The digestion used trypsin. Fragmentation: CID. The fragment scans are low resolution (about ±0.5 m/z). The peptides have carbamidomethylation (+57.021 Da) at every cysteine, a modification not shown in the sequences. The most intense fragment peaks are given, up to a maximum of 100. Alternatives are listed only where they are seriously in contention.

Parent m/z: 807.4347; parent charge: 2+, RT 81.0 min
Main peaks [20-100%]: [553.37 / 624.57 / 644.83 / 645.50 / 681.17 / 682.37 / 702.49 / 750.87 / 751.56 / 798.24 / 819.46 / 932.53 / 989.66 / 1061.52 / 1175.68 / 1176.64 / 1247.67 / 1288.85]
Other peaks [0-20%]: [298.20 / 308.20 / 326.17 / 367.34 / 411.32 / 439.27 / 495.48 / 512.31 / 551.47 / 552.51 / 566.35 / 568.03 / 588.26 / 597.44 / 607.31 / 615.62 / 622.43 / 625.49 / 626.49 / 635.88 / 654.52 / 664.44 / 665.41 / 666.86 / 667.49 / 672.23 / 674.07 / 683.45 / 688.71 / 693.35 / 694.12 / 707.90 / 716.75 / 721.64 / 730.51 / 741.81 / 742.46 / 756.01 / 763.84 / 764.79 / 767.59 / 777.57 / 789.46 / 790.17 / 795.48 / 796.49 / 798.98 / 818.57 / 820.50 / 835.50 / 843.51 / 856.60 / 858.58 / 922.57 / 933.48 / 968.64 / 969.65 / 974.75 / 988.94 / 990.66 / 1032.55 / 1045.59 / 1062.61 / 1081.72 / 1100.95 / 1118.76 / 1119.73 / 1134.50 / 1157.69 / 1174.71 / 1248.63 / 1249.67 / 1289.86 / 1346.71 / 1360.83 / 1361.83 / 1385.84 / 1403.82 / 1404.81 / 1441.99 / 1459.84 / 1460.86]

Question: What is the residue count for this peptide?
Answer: It contains 15 residues.

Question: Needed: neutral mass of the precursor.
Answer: Subtract 1.00728 from the m/z and multiply the result by 2: 1612.855 Da.

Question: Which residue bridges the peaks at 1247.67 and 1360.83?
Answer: A difference of 113.16 is observed; it matches leucine or isoleucine (L/I), residue mass 113.08.

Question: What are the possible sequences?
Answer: LPDIGEGIHEGEIVK(+8.01)
Confidence: confident, 99%

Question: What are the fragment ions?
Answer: 298.20 a3, 308.20 b3-18, 326.17 b3, 367.34 y3, 411.32 a4, 439.27 b4, 553.37 y5, 597.44 a6, 607.31 b6-18, 624.57 b12^2+, 644.83 y12^2+, 682.37 b7 or y6, 702.49 y13^2+, 750.87 y14^2+, 777.57 b8-18, 795.48 b8, 819.46 y7, 820.50 y7 M+1, 932.53 b9 or y8, 989.66 y9, 990.66 y9 M+1, 1061.52 b10, 1062.61 b10 M+1, 1118.76 y10 or b11, 1157.69 y11-18, 1175.68 y11, 1176.64 y11 M+1, 1247.67 b12, 1248.63 b12 M+1, 1288.85 y12, 1289.86 y12 M+1, 1360.83 b13, 1361.83 b13 M+1, 1385.84 y13-18, 1403.82 y13, 1404.81 y13 M+1, 1459.84 b14, 1460.86 b14 M+1